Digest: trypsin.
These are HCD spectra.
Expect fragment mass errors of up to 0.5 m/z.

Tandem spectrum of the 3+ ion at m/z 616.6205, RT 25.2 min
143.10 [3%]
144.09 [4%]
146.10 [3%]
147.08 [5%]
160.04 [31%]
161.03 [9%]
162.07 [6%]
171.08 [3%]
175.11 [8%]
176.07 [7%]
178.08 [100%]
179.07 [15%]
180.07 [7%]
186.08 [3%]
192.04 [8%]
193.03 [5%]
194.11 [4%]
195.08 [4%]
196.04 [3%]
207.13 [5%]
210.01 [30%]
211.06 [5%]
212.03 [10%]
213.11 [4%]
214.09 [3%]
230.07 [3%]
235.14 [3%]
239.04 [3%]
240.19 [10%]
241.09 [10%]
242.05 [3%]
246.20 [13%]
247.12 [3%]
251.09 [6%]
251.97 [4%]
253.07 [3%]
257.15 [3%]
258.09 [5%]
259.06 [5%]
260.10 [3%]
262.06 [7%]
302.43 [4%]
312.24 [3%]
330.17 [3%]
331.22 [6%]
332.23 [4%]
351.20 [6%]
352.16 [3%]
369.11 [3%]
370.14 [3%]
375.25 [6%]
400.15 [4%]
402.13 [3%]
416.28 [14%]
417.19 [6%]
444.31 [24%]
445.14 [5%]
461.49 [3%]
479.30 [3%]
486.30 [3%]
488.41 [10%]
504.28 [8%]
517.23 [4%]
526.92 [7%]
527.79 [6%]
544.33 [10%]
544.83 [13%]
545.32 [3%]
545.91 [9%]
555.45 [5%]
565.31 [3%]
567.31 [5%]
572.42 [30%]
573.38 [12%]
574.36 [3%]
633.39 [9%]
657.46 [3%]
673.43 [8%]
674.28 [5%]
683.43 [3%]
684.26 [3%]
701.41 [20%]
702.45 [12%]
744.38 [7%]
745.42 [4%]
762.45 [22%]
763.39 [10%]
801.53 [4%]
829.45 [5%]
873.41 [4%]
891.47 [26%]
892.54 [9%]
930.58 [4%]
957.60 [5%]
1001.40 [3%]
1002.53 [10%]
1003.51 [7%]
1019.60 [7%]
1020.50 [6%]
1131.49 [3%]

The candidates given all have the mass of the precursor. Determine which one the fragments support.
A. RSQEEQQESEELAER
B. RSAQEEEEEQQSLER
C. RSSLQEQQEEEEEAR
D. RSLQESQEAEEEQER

RSSLQEQQEEEEEAR, candidate C.

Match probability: 0.90
What each peak is: 175.11 (y1), 246.20 (y2), 331.22 (b3), 375.25 (y3), 416.28 (a4), 444.31 (b4), 445.14 (b4 iso1), 479.30 (b8(2+)), 486.30 (y4-H2O), 504.28 (y4), 572.42 (b5), 573.38 (b5 iso1), 633.39 (y5), 683.43 (b6-H2O), 701.41 (b6), 702.45 (b6 iso1), 744.38 (y6-H2O), 762.45 (y6), 763.39 (y6 iso1), 829.45 (b7), 891.47 (y7), 892.54 (y7 iso1), 957.60 (b8), 1002.53 (y8-NH3), 1003.51 (y8-NH3 iso1), 1019.60 (y8), 1020.50 (y8 iso1)